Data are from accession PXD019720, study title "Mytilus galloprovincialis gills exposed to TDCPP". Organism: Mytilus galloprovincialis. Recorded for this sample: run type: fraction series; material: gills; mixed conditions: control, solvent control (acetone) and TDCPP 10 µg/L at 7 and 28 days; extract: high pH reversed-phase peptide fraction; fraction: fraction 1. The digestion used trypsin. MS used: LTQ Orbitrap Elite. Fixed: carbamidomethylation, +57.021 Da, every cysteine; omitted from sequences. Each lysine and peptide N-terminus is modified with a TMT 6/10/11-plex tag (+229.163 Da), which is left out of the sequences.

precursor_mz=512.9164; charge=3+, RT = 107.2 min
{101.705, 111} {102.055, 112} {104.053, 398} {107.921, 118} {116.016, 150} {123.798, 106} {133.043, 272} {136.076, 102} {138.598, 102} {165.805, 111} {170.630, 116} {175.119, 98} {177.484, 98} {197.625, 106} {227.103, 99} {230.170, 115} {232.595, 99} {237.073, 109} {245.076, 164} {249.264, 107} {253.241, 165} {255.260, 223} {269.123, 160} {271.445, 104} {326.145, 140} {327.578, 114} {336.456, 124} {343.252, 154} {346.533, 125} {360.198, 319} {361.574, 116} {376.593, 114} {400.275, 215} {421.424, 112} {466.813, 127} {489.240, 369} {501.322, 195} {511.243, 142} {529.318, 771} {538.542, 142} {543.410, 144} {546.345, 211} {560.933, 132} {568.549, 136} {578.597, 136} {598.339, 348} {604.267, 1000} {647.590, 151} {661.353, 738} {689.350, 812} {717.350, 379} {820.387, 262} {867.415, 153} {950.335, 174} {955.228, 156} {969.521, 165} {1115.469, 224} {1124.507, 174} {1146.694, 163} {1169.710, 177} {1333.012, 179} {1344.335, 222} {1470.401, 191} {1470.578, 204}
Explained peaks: y1 at 175.119, y3 at 360.198, y4 at 489.240, y5 at 604.267, y6 at 717.350, b1 at 343.252, b2 at 400.275, b3 at 529.318, b4 at 689.350, b5 at 820.387, a3 at 501.322, a4 at 661.353, E immonium at 102.055, M immonium at 104.053, C(cam) immonium at 133.043, cleaved tag at 230.170
Top candidate: IGECMLDEGQR
Confidence in the match: high
Mods: only the fixed ones
Precursor error: -0.1 ppm
Taxon: Mytilus galloprovincialis
Order not fixed by the main ion series: G9-Q10